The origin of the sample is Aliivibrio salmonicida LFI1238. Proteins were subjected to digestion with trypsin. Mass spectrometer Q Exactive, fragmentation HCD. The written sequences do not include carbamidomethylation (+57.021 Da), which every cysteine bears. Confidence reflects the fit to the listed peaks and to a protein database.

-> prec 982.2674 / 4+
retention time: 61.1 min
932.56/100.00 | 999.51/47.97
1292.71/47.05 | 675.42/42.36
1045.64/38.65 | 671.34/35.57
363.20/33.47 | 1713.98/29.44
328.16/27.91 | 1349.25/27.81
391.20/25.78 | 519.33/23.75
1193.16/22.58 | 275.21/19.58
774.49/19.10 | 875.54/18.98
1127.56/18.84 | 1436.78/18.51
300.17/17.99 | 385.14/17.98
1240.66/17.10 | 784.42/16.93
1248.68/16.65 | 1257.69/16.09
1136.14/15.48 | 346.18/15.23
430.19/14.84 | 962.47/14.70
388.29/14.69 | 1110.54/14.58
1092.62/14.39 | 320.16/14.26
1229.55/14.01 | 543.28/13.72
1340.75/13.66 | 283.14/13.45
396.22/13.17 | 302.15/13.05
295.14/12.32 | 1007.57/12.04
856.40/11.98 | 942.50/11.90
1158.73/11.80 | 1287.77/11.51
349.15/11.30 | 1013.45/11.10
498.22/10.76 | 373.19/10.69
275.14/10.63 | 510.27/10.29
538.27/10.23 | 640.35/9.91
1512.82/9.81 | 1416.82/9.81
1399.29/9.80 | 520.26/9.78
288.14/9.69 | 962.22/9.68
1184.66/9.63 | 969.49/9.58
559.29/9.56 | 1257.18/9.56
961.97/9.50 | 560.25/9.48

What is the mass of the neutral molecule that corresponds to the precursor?
It is 3925.040 Da, since (m/z − 1.00728) × 4 gives that value.

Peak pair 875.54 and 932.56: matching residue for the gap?
Observed 57.02, residue mass 57.02, matched to glycine (G).

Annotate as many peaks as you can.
{"275.21": "y2", "288.14": "int. GVM", "295.14": "int. FF", "302.15": "int. TAF-H2O", "320.16": "int. TAF", "328.16": "int. GGNV", "349.15": "int. FNS", "363.20": "a4", "373.19": "b4-H2O", "388.29": "y3", "391.20": "b4", "510.27": "a5", "519.33": "y4", "520.26": "b5-H2O", "538.27": "b5", "675.42": "y6", "774.49": "y7", "875.54": "y8", "932.56": "y9", "1007.57": "y19++", "1045.64": "y10", "1092.62": "y21++", "1136.14": "y22++", "1158.73": "y11", "1193.16": "y23++", "1229.55": "b12", "1248.68": "y24-NH3++", "1257.18": "y24++", "1257.69": "y24++ M+1", "1287.77": "y12", "1292.71": "y25++", "1349.25": "y26++", "1416.82": "y13", "1512.82": "y30++", "1713.98": "y16"}

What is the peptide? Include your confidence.
ATAFFNSYGGNVIAQNSGLGDKPSLEELIGTVGVMLKK (prob. 95%)

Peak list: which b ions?
b4, b5 and b12.

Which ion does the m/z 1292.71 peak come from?
The ion at m/z 1292.71 is y25++, corresponding to the last 25 residues (AQNSGLGDKPSLEELIGTVGVMLKK), charge 2+.